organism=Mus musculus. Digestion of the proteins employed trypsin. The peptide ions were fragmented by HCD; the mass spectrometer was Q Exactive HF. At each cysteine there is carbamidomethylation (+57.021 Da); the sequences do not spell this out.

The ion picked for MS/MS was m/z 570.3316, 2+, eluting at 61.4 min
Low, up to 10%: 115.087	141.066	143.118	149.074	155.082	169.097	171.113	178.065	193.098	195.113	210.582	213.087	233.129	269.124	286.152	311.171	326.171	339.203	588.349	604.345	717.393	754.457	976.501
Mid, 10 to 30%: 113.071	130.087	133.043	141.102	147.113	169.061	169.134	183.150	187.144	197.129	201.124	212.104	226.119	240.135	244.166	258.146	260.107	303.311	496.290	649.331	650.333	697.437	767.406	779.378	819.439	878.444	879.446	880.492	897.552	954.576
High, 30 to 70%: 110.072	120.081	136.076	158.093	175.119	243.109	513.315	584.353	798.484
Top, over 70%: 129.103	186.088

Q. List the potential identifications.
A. NAGVTLAPLQR (99%)

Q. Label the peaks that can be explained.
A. 158.09: a2; 169.06: b2-NH3; 175.12: y1; 186.09: b2; 240.14: internal GVT-H2O; 243.11: b3; 258.15: internal GVT; 286.15: y2-NH3; 339.20: internal PLQ; 496.29: y4-NH3; 513.32: y4; 584.35: y5; 697.44: y6; 798.48: y7; 897.55: y8; 954.58: y9

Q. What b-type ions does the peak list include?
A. b2 and b3.

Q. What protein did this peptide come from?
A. Nicotinamide/nicotinic acid mononucleotide adenylyltransferase 1 (Nmnat1, Q9EPA7), residues 263 to 273; it is shared, with other genes numbering 1.